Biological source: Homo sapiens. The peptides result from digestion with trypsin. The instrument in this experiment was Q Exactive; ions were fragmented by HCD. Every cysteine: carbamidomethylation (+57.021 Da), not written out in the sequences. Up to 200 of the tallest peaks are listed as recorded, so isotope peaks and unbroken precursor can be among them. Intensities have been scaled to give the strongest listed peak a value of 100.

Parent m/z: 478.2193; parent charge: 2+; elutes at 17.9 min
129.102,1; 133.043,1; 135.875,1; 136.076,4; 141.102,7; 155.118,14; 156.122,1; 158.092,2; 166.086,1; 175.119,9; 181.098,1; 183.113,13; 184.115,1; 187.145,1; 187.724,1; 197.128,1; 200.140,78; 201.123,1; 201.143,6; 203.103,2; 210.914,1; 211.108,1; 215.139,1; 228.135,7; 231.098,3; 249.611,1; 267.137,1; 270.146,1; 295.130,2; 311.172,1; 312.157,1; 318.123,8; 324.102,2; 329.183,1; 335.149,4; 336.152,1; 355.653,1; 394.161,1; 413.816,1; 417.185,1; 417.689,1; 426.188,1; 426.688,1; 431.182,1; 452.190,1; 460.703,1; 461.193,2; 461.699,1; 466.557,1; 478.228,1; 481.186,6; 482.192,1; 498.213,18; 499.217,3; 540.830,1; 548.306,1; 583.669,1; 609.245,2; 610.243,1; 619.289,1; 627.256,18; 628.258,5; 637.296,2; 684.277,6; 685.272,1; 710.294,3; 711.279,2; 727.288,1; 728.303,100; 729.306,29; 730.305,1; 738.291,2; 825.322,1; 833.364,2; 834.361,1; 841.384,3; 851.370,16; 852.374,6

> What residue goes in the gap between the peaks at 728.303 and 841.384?
They sit 113.081 apart, and that matches leucine or isoleucine (L/I) (residue mass 113.084).

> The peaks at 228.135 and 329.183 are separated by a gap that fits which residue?
Observed 101.048, residue mass 101.048, matched to threonine (T).

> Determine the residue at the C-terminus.
R (arginine).

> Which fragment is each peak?
y1+ +R	175.119
y2+ +C	335.149
y3+ +Y	498.213
y4+ +E	627.256
y5+ +T	728.303
y6+ +I	841.384
b2+ +NI	228.135
b3+ +T	329.183
y1-NH3+	158.092
y2-NH3+	318.123
y3-NH3+	481.186
y4-H2O+	609.245
y5-H2O+	710.294
y5-NH3+	711.279
y5-H2O++	355.653
b2-NH3+	211.108
b3-H2O+	311.172
b3-NH3+	312.157
a2+	200.140
internal-IT-CO	187.145
internal-IT-H2O	197.128
internal-TE-CO	203.103
internal-IT	215.139
internal-TE	231.098
internal-YC	324.102
internal-TEY	394.161
immonium C(cam)	133.043
immonium Y	136.076
a2+ iso1	201.143
y2+ iso1	336.152
y3-NH3+ iso1	482.192
y3+ iso1	499.217
y4-H2O+ iso1	610.243
y4+ iso1	628.258
y5+ iso1	729.306
y5+ iso2	730.305

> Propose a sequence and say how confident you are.
  NITEYCR (confidence 99%)

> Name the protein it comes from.
ATP-dependent DNA helicase Q1 (RECQL, P46063), residues 488 to 494.

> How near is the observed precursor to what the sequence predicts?
Taking 478.2187 as the calculated m/z, the error equals +1.2 ppm.